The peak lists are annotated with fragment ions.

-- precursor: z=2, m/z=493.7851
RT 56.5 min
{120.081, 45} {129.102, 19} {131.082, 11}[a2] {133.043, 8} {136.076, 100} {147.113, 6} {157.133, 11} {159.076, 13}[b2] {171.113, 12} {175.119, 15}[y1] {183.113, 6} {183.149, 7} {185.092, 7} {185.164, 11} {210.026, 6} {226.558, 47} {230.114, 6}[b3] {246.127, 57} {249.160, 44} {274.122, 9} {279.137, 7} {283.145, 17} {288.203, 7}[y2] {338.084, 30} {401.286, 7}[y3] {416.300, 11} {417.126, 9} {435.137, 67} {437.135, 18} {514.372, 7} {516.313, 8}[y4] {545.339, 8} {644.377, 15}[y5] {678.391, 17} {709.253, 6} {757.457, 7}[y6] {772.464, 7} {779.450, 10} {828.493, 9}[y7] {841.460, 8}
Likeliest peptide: SAALQDIIR (tentative, 60%); SAAIQDIIR (doubtful, 30%)
The I/L forms fit the peaks equally well.
Measured neutral mass: 985.556 Da

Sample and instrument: Species of origin: Fervidobacterium changbaicum. Experimental condition: strain: CBS-1; genome: CP026721. Proteins were subjected to digestion with trypsin. The instrument in this experiment was Orbitrap Exploris 480.